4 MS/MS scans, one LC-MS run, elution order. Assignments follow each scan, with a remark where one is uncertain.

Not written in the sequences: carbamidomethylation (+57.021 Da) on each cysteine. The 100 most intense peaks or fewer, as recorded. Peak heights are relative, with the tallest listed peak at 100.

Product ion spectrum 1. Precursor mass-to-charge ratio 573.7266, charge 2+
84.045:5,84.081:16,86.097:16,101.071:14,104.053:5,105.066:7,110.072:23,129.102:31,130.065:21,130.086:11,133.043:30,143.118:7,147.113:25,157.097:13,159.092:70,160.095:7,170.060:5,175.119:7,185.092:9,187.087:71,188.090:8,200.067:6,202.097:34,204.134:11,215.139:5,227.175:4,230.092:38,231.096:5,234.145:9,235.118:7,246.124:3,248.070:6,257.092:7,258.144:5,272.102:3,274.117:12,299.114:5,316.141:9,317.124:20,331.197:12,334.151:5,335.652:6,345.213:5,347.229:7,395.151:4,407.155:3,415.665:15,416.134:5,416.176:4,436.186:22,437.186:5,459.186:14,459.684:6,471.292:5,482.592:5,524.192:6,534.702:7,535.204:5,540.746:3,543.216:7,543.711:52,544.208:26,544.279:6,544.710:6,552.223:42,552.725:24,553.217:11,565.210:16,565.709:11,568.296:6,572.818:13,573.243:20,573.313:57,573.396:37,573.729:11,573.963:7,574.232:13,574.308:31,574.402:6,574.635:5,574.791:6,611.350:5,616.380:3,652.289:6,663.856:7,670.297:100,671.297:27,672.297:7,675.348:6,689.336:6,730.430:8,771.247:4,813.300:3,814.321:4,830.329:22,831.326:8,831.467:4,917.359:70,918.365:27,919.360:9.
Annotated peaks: y1 +K at 147.113; y3 +CE at 436.186; y5 +PH at 670.297; y5(2+) at 335.652; y6 +C at 830.329; y6(2+) at 415.665; y7 +S at 917.359; y7(2+) at 459.186; b1 +[+43.0058]-W at 230.092; b2 +S at 317.124; y1-18 at 129.102; y1-17 at 130.086; y2-18 at 258.144; y5-18 at 652.289; y6-17 at 813.300; y6-17(2+) at 407.155; b2-18 at 299.114; a1 at 202.097; precursor-17(2+) at 565.210; precursor(2+) at 573.729; internal PH at 235.118; internal SC at 248.070; internal CPH at 395.151; internal PHCE at 524.192; immonium E-18 at 84.045; immonium K-17 at 84.081; immonium H at 110.072; immonium C(cam) at 133.043; immonium W at 159.092; immonium W+i at 160.095; b1+i at 231.096; y3+i at 437.186; y7(2+)+i at 459.684; precursor-17(2+)+i at 565.709; precursor(2+)+i at 574.232; y5+i at 671.297; y5+2i at 672.297; y6+i at 831.326; y7+i at 918.365
Best candidate: [+43.0058]-WSCPHCEK
Estimated confidence: 99%

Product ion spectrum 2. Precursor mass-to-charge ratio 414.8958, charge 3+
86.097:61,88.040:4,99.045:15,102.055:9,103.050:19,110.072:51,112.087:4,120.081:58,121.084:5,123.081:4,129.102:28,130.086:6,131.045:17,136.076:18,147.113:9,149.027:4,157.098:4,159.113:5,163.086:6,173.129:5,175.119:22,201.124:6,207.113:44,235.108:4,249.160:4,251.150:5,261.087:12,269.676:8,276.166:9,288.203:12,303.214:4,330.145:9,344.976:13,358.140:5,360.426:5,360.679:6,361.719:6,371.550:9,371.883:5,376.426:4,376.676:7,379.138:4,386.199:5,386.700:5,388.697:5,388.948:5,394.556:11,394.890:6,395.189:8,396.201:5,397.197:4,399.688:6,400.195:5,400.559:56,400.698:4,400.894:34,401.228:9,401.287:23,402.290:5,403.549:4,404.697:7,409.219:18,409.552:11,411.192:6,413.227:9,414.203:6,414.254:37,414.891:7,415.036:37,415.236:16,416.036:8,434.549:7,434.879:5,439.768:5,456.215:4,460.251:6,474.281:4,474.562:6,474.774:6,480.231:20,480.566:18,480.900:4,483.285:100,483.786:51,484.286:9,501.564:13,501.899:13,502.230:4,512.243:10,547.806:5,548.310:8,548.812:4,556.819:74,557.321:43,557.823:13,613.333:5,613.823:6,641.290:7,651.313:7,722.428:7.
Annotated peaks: y1 +R at 175.119; y2 +L at 288.203; y3 +L at 401.287; y4(2+) +H at 269.676; y6 +PS at 722.428; y6(2+) at 361.719; y7(2+) +R at 439.768; y8(2+) +S at 483.285; y9(2+) +F at 556.819; y9(3+) at 371.550; b1 +[+43.0058]-S at 131.045; y8-18(2+) at 474.281; y8-17(2+) at 474.774; y9-17(2+) at 548.310; a1 at 103.050; precursor-17(3+) at 409.219; internal FS-28 at 207.113; internal FS at 235.108; internal HL at 251.150; immonium L/I at 86.097; immonium H at 110.072; immonium R-17 at 112.087; immonium F at 120.081; immonium F+i at 121.084; y9(3+)+i at 371.883; y3+i at 402.290; precursor-17(3+)+i at 409.552; y8(2+)+i at 483.786; y8(2+)+2i at 484.286; y9-17(2+)+i at 548.812; y9(2+)+i at 557.321; y9(2+)+2i at 557.823
Best candidate: [+43.0058]-SFSRPSHLLR
Estimated confidence: 99%

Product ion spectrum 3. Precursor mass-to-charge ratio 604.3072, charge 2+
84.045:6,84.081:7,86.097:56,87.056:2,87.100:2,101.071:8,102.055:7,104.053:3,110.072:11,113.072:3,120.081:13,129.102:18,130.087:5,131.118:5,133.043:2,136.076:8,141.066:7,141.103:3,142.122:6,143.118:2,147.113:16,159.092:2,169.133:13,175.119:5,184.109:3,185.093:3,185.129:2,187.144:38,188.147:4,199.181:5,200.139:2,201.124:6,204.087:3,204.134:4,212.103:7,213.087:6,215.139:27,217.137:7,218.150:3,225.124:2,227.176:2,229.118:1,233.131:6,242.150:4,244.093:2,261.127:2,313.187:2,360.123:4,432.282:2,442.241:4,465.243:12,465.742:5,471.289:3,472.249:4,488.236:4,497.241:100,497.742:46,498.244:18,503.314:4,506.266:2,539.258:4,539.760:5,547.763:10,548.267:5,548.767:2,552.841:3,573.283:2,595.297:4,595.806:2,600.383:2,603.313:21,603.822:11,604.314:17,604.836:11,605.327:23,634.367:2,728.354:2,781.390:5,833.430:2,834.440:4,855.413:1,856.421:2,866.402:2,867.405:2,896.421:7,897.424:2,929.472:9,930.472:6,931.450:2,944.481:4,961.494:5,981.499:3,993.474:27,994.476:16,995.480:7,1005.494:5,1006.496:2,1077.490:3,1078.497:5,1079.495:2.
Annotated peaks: y1 +K at 147.113; y2 +A at 218.150; y4 +TL at 432.282; y5 +A at 503.314; y7 +M[+15.9949]M at 781.390; y8 +D at 896.421; y9 +P at 993.474; y9(2+) at 497.241; y10(2+) +T at 547.763; b2 +IT at 215.139; y1-18 at 129.102; y1-17 at 130.087; y2-18 at 200.139; y2-17 at 201.124; y9-64 at 929.472; y9-64(2+) at 465.243; y9-18(2+) at 488.236; y10-17 at 1077.490; a2 at 187.144; precursor-18(2+) at 595.297; internal PD-28 at 185.093; internal LA at 185.129; internal PD at 213.087; internal PDM[+15.9949] at 360.123; immonium K-17 at 84.081; immonium L/I at 86.097; immonium M at 104.053; immonium L/I+i at 87.100; a2+i at 188.147; y9-64(2+)+i at 465.742; y9(2+)+i at 497.742; y9(2+)+2i at 498.244; y10(2+)+i at 548.267; y10(2+)+2i at 548.767; y8+i at 897.424; y9-64+i at 930.472; y9+i at 994.476; y9+2i at 995.480
Best candidate: ITPDM[+15.9949]MATLAK
Estimated confidence: 75%
Lower-ranked matches: ITPDMM[+15.9949]ATLAK (confidence 20%)

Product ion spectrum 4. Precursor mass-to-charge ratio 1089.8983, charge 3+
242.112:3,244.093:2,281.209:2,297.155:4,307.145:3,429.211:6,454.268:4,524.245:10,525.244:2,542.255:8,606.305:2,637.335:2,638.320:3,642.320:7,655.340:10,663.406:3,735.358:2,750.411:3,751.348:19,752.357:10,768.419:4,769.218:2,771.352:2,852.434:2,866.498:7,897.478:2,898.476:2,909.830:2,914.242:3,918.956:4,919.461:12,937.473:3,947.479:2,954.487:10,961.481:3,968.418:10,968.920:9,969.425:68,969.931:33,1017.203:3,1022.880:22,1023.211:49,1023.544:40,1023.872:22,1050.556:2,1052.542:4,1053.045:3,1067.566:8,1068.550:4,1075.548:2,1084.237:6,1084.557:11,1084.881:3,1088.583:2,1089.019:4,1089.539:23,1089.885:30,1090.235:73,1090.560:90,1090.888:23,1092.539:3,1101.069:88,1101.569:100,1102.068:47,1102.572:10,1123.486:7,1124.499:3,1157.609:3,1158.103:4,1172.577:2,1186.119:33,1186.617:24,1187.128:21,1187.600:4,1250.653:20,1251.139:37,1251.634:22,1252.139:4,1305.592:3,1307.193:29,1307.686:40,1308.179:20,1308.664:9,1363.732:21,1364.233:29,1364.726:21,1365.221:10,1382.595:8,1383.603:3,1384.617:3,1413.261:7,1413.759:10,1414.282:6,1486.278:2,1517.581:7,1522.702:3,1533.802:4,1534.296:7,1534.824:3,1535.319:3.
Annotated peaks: y15(2+) at 918.956; y18(2+) +PGI at 1052.542; y19(2+) +P at 1101.069; y20(2+) +L at 1157.609; y21(2+) +G at 1186.119; y22(2+) +E at 1250.653; y23(2+) +I at 1307.193; y24(2+) +I at 1363.732; y25(2+) +V at 1413.261; y28(2+) +PGS at 1533.802; y28(3+) at 1022.880; b6 at 542.255; b7 +I at 655.340; b8 +I at 768.419; b9 +E at 897.478; b10 +G at 954.487; b11 +L at 1067.566; y5-17 at 642.320; y19-17(2+) at 1092.539; b6-18 at 524.245; b7-18 at 637.335; b7-17 at 638.320; b8-18 at 750.411; b10-17 at 937.473; b11-17 at 1050.556; precursor-17(3+) at 1084.237; internal PGS at 242.112; internal PGSVI at 454.268; b6-18+i at 525.244; b9+i at 898.476; y28(3+)+i at 1023.211; y28(3+)+2i at 1023.544; y28(3+)+3i at 1023.872; y18(2+)+i at 1053.045; y19(2+)+i at 1101.569; y19(2+)+2i at 1102.068; y19(2+)+3i at 1102.572; y20(2+)+i at 1158.103; y21(2+)+i at 1186.617; y21(2+)+2i at 1187.128; y23(2+)+i at 1307.686; y23(2+)+2i at 1308.179; y24(2+)+i at 1364.233; y24(2+)+2i at 1364.726; y24(2+)+3i at 1365.221; y25(2+)+i at 1413.759; y28(2+)+i at 1534.296
Best candidate: SNPGSVIIEGLPPGIPFRKPCTFGSQNLER
Estimated confidence: 90%

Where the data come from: The sample was obtained from Homo sapiens. Experimental condition: strain: U2OS; treatment: hydroxyurea; time: 2 h; extract: His10-SUMO-2 conjugate purification (denaturing). Protein digestion was performed with trypsin. Tandem mass spectra were obtained by HCD.